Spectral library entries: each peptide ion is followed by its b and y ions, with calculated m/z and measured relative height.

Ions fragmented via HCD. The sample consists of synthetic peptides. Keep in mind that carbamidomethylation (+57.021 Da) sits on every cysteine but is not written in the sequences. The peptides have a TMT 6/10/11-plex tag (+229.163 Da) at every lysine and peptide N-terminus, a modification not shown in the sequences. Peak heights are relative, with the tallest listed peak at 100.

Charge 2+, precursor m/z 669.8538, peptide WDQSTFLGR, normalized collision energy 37
175.119: 77.8 "y1", 232.140: 13.0 "y2", 345.224: 5.6 "y3", 416.250: 31.5 "b1", 492.293: 5.6 "y4",
531.276: 70.4 "b2", 593.341: 13.0 "y5", 659.335: 18.5 "b3", 680.373: 13.0 "y6", 746.367: 22.2 "b4",
808.431: 100.0 "y7", 847.415: 46.3 "b5", 923.458: 37.0 "y8", 994.483: 38.9 "b6", 1107.567: 11.1 "b7"

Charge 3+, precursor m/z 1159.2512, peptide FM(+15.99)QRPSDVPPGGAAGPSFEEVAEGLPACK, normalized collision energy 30
352.702: 11.0 "y4^2+", 376.276: 12.0 "y1", 377.239: 2.0 "b1", 536.306: 7.0 "y2", 554.276: 23.0 "b7^2+",
603.811: 6.0 "b8^2+", 607.344: 3.0 "y3", 652.333: 6.0 "b3", 704.396: 100.0 "y4", 793.403: 3.0 "b13^2+",
808.434: 5.0 "b4", 817.480: 7.0 "y5", 828.922: 6.0 "b14^2+", 857.433: 10.0 "b15^2+", 874.502: 36.0 "y6",
949.475: 4.0 "b17^2+", 1003.544: 20.0 "y7", 1023.009: 4.0 "b18^2+", 1074.582: 32.0 "y8", 1087.531: 13.0 "b19^2+",
1107.545: 18.0 "b7", 1135.570: 21.0 "y21^2+", 1152.052: 18.0 "b20^2+", 1173.650: 11.0 "y9", 1201.586: 14.0 "b21^2+",
1206.614: 16.0 "b8", 1237.105: 9.0 "b22^2+", 1301.626: 13.0 "b23^2+", 1303.667: 6.0 "b9", 1330.137: 12.0 "b24^2+",
1334.660: 3.0 "y25^2+", 1386.679: 12.0 "b25^2+", 1431.735: 6.0 "y11"

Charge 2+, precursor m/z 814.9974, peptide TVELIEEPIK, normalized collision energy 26
331.218: 27.0 "b1", 376.276: 50.0 "y1", 430.286: 25.0 "b2", 489.360: 5.0 "y2", 559.329: 46.0 "b3",
586.413: 100.0 "y3", 672.413: 53.0 "b4", 715.455: 33.0 "y4", 785.497: 44.0 "b5", 844.498: 43.0 "y5",
914.540: 34.0 "b6", 957.582: 32.0 "y6", 1043.582: 67.0 "b7", 1070.666: 24.0 "y7", 1140.635: 5.0 "b8",
1199.708: 19.0 "y8", 1253.719: 15.0 "b9", 1298.777: 12.0 "y9"

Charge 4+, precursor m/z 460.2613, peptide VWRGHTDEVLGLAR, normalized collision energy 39
175.119: 20.0 "y1", 246.156: 10.0 "y2", 265.176: 1.0 "y5^2+", 289.171: 2.0 "b5^3+", 322.854: 2.0 "b6^3+",
329.239: 3.0 "b1", 336.213: 1.0 "b3^2+", 359.240: 7.0 "y3", 361.196: 22.0 "b7^3+", 364.724: 1.0 "b4^2+",
404.210: 5.0 "b8^3+", 416.262: 77.0 "y4", 433.253: 12.0 "b5^2+", 483.777: 3.0 "b6^2+", 529.346: 33.0 "y5",
541.291: 100.0 "b7^2+", 584.309: 2.0 "y11^2+", 605.812: 69.0 "b8^2+", 628.414: 2.0 "y6", 655.346: 7.0 "b9^2+"

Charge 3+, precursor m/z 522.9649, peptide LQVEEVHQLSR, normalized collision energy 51
175.119: 32.0 "y1", 262.151: 12.0 "y2", 320.680: 6.0 "y5^2+", 343.254: 63.0 "b1", 375.235: 15.0 "y3",
471.313: 100.0 "b2", 503.294: 24.0 "y4", 570.381: 30.0 "b3", 640.353: 12.0 "y5", 699.424: 30.0 "b4",
739.421: 3.0 "y6", 828.466: 12.0 "b5"

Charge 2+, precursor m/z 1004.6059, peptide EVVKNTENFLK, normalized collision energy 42
359.213: 100.0 "b1", 376.276: 75.0 "y1", 458.281: 80.0 "b2", 489.360: 26.0 "y2", 557.350: 42.0 "b3",
565.353: 3.0 "b6^2+", 629.874: 12.0 "b7^2+", 636.428: 16.0 "y3", 686.895: 18.0 "b8^2+", 726.435: 5.0 "y8^2+",
750.471: 14.0 "y4", 825.503: 3.0 "y10^2+", 879.514: 8.0 "y5", 914.608: 19.0 "b4", 980.561: 8.0 "y6",
1028.651: 18.0 "b5", 1094.604: 9.0 "y7", 1129.698: 4.0 "b6", 1258.741: 7.0 "b7", 1372.784: 13.0 "b8",
1519.852: 4.0 "b9"

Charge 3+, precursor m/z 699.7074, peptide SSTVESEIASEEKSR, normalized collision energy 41
175.119: 100.0 "y1", 262.151: 15.1 "y2", 310.208: 12.1 "y3^2+", 317.202: 18.2 "b1", 374.729: 6.1 "y4^2+",
404.234: 13.1 "b2", 439.251: 24.2 "y5^2+", 482.767: 5.1 "y6^2+", 505.282: 38.4 "b3", 518.285: 7.1 "y7^2+",
574.827: 16.2 "y8^2+", 604.350: 41.4 "b4", 619.409: 7.1 "y3", 682.865: 12.1 "y10^2+", 733.393: 41.4 "b5",
747.386: 6.1 "y11^2+", 748.451: 11.1 "y4", 796.920: 5.1 "y12^2+", 820.425: 19.2 "b6", 877.494: 6.1 "y5",
949.468: 52.5 "b7", 962.002: 11.1 "b14^2+", 964.526: 23.2 "y6", 1035.563: 32.3 "y7", 1062.552: 6.1 "b8",
1148.647: 15.1 "y8", 1364.722: 14.1 "y10", 1493.765: 8.1 "y11"

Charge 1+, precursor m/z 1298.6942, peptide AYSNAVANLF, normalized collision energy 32
301.207: 18.0 "b1", 464.271: 19.0 "b2", 551.303: 15.0 "b3", 665.346: 51.0 "b4", 736.383: 100.0 "b5",
835.451: 85.0 "b6", 906.488: 48.0 "b7", 1020.531: 55.0 "b8", 1133.615: 21.0 "b9"

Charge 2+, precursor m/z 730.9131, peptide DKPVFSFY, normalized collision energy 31
182.081: 4.0 "y1", 329.150: 10.0 "y2", 345.197: 29.0 "b1", 449.792: 34.0 "b4^2+", 523.326: 62.0 "b5^2+",
563.250: 2.0 "y4", 566.842: 100.0 "b6^2+", 640.376: 73.0 "b7^2+", 702.455: 13.0 "b2", 759.371: 6.0 "y6",
898.576: 12.0 "b4", 1045.645: 10.0 "b5", 1116.629: 24.0 "y7", 1132.677: 10.0 "b6", 1279.745: 1.0 "b7"

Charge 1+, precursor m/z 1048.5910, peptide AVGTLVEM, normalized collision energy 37
301.207: 75.0 "b1", 400.276: 40.0 "b2", 457.297: 38.0 "b3", 558.345: 100.0 "b4", 671.429: 63.0 "b5",
770.497: 22.0 "b6", 899.540: 11.0 "b7"